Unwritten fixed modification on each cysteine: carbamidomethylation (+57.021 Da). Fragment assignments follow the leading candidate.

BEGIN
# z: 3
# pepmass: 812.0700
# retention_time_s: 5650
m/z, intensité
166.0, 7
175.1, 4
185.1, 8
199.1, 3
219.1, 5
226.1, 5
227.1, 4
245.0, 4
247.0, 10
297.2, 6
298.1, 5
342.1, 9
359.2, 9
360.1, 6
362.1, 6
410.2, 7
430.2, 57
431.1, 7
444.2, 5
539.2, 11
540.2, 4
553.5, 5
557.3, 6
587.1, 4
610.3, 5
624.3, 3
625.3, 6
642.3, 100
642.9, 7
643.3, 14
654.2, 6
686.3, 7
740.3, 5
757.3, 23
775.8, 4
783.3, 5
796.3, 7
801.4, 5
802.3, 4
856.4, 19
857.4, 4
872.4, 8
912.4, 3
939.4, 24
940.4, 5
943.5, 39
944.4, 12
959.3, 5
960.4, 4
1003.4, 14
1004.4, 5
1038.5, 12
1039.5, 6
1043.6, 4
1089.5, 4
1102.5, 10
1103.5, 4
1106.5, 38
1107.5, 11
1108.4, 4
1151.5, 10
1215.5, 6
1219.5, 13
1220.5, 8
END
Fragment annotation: y1 at 175.1; y3-NH3 at 342.1; y3 at 359.2; y4 at 430.2; y4 iso1 at 431.1; b4 at 444.2; b5-H2O at 539.2; b5 at 557.3; b11++ at 610.3; y6-H2O at 624.3; y6-NH3 at 625.3; y6 at 642.3; b6 at 686.3; y7-NH3 at 740.3; y7 at 757.3; b7-H2O at 783.3; b7 at 801.4; y8 at 856.4; y8 iso1 at 857.4; b8 at 872.4; y17++ at 939.4; b9 at 943.5; b9 iso1 at 944.4; y9 at 1003.4; y9 iso1 at 1004.4; b19++ at 1038.5; b10-NH3 at 1089.5; y10 at 1102.5; y10 iso1 at 1103.5; b10 at 1106.5; b10 iso1 at 1107.5; y11 at 1215.5; b11 at 1219.5; b11 iso1 at 1220.5
ID: FPQALEDAAYILVM(ox)VDPDAPSR
Probability correct: 99%
Formula: C109H168N26O35S; Monoisotopic mass: 2433.1886 Da; Error: -0.2 ppm; Backbone bonds with an ion: 16 of 21; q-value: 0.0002; Residues whose order the peaks leave open: F1-A4, P17-D18, P20-S21

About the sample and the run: enzyme=trypsin. Fragmentation: HCD. Low-resolution MS/MS; allow 0.5 m/z on fragment masses.